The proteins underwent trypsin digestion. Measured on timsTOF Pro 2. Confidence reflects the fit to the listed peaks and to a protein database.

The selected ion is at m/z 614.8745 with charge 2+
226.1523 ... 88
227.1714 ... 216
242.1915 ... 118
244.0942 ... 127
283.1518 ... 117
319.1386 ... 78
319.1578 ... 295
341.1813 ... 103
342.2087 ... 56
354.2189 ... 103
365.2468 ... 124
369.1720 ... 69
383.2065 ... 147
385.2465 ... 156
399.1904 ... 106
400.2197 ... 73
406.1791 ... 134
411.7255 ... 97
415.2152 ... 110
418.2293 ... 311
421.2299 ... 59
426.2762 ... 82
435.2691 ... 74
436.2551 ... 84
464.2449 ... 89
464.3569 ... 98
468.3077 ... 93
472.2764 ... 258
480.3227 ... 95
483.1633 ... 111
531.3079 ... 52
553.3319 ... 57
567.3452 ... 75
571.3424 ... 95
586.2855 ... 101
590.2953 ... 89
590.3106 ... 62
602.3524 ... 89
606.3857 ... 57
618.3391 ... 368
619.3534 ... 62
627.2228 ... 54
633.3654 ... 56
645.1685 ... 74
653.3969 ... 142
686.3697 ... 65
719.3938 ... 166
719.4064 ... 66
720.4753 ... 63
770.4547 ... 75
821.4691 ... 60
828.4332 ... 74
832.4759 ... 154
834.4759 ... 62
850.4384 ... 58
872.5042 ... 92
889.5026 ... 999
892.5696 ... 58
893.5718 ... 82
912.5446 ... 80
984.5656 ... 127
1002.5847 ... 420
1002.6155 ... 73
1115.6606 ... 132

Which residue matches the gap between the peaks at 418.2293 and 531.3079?
The gap is 113.0786, which matches leucine or isoleucine (L/I), residue mass 113.0841.

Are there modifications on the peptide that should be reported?
Negative.

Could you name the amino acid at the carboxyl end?
Lysine [K].

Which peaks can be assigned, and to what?
319.16: y3
418.23: y4
531.31: y5
618.34: y6
719.39: y7
832.48: y8
889.50: y9
1002.58: y10
1115.66: y11
227.17: b2
400.22: y4-H2O
436.26: y9-H2O(2+)
984.57: y10-H2O
892.57: b9-H2O
415.22: int(SLVD)

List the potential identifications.
1) LLLGLTSLVDGK | 99%